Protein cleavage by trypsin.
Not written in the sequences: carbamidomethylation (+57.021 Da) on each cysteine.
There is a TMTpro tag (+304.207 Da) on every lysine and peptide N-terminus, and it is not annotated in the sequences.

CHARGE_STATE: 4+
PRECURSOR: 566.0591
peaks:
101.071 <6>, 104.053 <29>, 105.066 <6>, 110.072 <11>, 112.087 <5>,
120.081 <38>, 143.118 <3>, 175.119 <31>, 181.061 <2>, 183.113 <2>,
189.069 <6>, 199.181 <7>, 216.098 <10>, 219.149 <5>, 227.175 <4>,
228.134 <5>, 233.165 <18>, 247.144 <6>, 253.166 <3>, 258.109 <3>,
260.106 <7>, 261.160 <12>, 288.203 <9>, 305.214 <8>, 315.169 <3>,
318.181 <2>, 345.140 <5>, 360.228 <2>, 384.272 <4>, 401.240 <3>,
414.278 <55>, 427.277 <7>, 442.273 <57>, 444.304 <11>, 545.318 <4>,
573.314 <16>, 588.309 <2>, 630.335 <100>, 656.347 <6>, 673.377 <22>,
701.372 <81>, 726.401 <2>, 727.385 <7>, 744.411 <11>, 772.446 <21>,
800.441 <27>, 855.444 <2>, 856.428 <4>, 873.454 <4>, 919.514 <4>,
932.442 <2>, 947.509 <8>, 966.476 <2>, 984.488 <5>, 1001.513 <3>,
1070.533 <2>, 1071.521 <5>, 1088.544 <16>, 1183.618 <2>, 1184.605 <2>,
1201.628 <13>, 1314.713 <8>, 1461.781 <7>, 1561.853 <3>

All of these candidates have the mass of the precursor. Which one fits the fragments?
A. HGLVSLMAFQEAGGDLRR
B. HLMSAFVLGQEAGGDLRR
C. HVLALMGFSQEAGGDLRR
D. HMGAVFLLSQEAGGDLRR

(D)
Matches among the b and y ions: 8 for A, 7 for B, 8 for C and 16 for D.

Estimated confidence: very strong
Identified fragments:
* 630.335 = b3
* 701.372 = b4
* 442.273 = b1
* 414.278 = a1
* 120.081 = imm. F
* 175.119 = y1
* 104.053 = imm. M
* 800.441 = b5
* 673.377 = y6
* 772.446 = a5
* 233.165 = int. FL-CO
* 573.314 = b2
* 1088.544 = y10
* 1201.628 = y11
* 261.160 = int. FL
* 444.304 = y3
* 744.411 = y7
* 110.072 = imm. H
* 216.098 = int. SQ
* 1314.713 = y12
* 947.509 = b6
* 305.214 = cleaved tag
* 427.277 = y3-NH3
* 1461.781 = y13
* 199.181 = int. LL-CO
* 260.106 = int. MGA
* 727.385 = y7-NH3
* 247.144 = int. VF
* 189.069 = int. MG
* 101.071 = imm. Q
* 656.347 = y6-NH3
* 112.087 = imm. R-NH3
* 219.149 = int. VF-CO
* 228.134 = int. GAV
* 1071.521 = y10-NH3
* 345.140 = int. SQE
* 984.488 = y9-NH3
* 545.318 = a2
* 856.428 = y8-NH3
* 873.454 = y8
* 227.175 = int. LL
* 919.514 = a6
* 1001.513 = y9
* 258.109 = int. QE
* 1070.533 = y10-H2O
* 855.444 = y8-H2O
* 726.401 = y7-H2O
* 1183.618 = y11-H2O
* 318.181 = int. AVF
* 360.228 = int. VFL
* 1184.605 = y11-NH3